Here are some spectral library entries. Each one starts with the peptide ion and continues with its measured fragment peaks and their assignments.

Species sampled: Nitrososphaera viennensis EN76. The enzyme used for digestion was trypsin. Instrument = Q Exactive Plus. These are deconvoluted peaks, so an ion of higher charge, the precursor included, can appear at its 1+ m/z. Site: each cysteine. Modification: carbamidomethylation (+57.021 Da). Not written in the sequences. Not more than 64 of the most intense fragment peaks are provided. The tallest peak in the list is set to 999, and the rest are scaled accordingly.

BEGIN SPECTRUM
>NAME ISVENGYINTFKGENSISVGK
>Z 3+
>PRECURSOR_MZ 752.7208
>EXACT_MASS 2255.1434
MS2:
159.113,535
159.650,41
169.756,40
171.076,46
173.128,618 a2
183.113,326 b2-H2O
186.124,154 y2-H2O
187.108,401 y2-NH3
192.431,51
193.000,47
201.123,999 b2
204.134,939 y2
216.098,121 int NT
219.113,49
229.117,274 int VE
231.098,74
244.093,119 int EN
282.181,574 b3-H2O
283.143,270
303.203,446 y3
316.151,67 int SVE
335.135,200 int NGY
390.234,720 y4
436.180,85
447.155,49
464.173,75
503.317,102 y5
590.347,103 y6
652.294,50
691.357,53
857.444,180 y16++
890.457,491 y9
891.473,132
914.458,114 y17++
914.970,385
915.449,77
970.474,119 y18-NH3++
978.984,129 y18++
979.494,291 y18++ 13C
1018.550,353 y10
1029.022,73
1064.042,60
1073.054,59
1077.550,56
1165.610,102 y11
1266.665,118 y12
1287.956,58
1380.719,510 y13
1493.797,118 y14
2143.048,414 y20
END SPECTRUM
Match confidence: 99%

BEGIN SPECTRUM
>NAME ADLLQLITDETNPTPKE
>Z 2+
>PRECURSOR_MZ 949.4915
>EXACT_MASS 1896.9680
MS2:
131.118,21
164.955,12
171.113,20
175.118,18
187.072,21 b2
189.485,13
199.181,41 int LL-CO
214.155,38 int LQ-CO
223.393,18
226.156,216 int PK
227.176,62 int LL
229.119,26 int DL
242.150,247 int LQ
254.150,19
257.285,15
272.162,40 a3
276.157,92 y2
300.155,999 b3
310.213,23
338.207,16
342.203,42 int DLL
355.234,228 int LLQ
367.234,31
368.219,15
373.208,572 y3
385.245,121 a4
395.228,25 b4-H2O
411.189,68
413.239,281 b4
424.257,25 int PTPK
428.215,61
468.318,29 int LLQL
470.260,68 int DLLQ
474.255,24 y4
481.306,20
496.279,17
513.301,31 a5
523.287,31 b5-H2O
524.275,116 b5-NH3
526.322,24
541.298,276 b5
553.299,110 y5-H2O
571.309,286 y5
583.342,45
609.360,43
626.388,76 a6
636.378,36 b6-H2O
637.356,57 b6-NH3
654.382,321 b6
685.352,111 y6
767.469,99 b7
786.399,98 y7
793.373,17
897.433,23 y8-H2O
915.442,153 y8
1030.475,227 y9
1113.497,35 y10-H2O
1131.517,976 y10
1244.603,783 y11
1339.677,31 y12-H2O
1357.685,639 y12
1468.714,188 y13-NH3
1485.746,206 y13
END SPECTRUM
Match confidence: 99%

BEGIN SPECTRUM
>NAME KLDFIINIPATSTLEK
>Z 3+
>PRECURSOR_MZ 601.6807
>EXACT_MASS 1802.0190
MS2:
129.102,322 y1-H2O
130.086,24 y1-NH3
141.102,24 int PA-CO
146.110,23
147.113,55 y1
157.097,163
157.133,23
159.092,46
162.346,22
166.231,19
169.097,64 int PA
185.165,44
213.160,72
223.382,44
228.133,43 int IN
270.144,23 int PAT
270.181,54
364.464,29
376.185,41 int LDF
423.733,172 y8++
458.223,25 int PATST
489.270,37 int LDFI
490.284,26 y4
504.285,28 b4
588.332,39
617.365,351 b5
678.362,147 y6
688.340,122
700.353,43
730.447,149 b6
749.403,193 y7
827.465,185 b7-NH3
828.453,64 y8-H2O
844.491,335 b7
846.458,999 y8
957.575,61 b8
989.519,50
1541.486,25
1597.744,27
1760.406,27
END SPECTRUM
Match confidence: 99%

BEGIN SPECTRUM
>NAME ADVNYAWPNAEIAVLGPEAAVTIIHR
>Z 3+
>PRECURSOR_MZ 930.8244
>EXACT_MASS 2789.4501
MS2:
211.143,11
212.105,13 int PN
213.753,11
214.119,103 int VN
223.289,26
227.103,15 int PE
228.757,11
250.118,21 int NY-CO
277.155,12
278.113,76 int NY
283.140,71 int PNA
283.410,11
286.140,35 b3
288.203,35
312.179,31 y2
315.129,13 int NAE
349.150,98 int NYA
355.163,17 int GPEA
373.150,12
377.182,13 int VNY
400.183,68 b4
404.184,15
412.182,185 int PNAE
421.180,13
425.261,75 y3
426.199,23
431.193,22
518.216,33
525.269,114 int PNAEI
535.241,24
546.224,13 b5-NH3
553.819,13 y10++
554.329,24
563.246,106 b5
568.308,13
589.265,24
596.304,204 int PNAEIA
598.262,17
617.255,15 b6-NH3
634.283,105 b6
639.392,107 y5
695.372,157
721.300,13
738.463,98 y6
763.447,20
803.336,47 b7-NH3
808.455,40
809.490,92 y7
820.364,78 b7
880.535,39 y8
977.539,15 y19-NH3++
988.015,15
1065.576,15
1079.099,54 y20++
1106.630,485 y10
1146.623,17 y11-NH3
1163.655,999 y11
1276.739,601 y12
1375.803,144 y13
1446.841,216 y14
1448.833,21
1559.924,24 y15
1971.122,90 y19
2596.179,14
END SPECTRUM
Match confidence: 99%